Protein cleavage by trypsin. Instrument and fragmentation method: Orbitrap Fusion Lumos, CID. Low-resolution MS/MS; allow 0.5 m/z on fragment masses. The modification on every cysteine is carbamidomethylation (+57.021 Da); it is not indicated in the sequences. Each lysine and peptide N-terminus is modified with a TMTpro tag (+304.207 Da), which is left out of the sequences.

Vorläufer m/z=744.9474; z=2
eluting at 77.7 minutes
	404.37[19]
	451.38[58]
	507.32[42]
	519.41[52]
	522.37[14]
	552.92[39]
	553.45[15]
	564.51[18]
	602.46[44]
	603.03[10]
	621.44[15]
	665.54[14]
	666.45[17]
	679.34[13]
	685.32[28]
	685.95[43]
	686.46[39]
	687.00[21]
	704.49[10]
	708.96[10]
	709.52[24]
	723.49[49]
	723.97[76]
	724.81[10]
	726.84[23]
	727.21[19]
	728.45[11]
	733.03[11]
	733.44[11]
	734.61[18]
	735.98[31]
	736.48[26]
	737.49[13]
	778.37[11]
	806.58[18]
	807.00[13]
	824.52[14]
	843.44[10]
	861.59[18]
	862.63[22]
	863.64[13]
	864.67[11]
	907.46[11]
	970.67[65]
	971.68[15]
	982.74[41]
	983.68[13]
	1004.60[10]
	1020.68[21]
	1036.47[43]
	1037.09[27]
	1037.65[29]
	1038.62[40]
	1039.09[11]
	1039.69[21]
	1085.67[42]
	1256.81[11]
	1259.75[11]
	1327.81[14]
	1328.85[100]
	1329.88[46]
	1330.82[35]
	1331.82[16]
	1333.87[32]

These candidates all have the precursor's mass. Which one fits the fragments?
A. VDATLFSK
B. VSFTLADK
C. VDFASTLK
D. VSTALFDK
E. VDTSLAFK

Candidate C: VDFASTLK.

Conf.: 0.99
Fragment assignments:
* 404.37 = b1
* 451.38 = y1
* 519.41 = b2
* 564.51 = y2
* 665.54 = y3
* 666.45 = b3
* 709.52 = a4
* 735.98 = p-H2O 2+
* 806.58 = y5-NH3 or b5-H2O
* 824.52 = b5
* 907.46 = b6-H2O
* 970.67 = y6
* 971.68 = y6 isotope
* 1020.68 = b7-H2O
* 1038.62 = b7
* 1085.67 = y7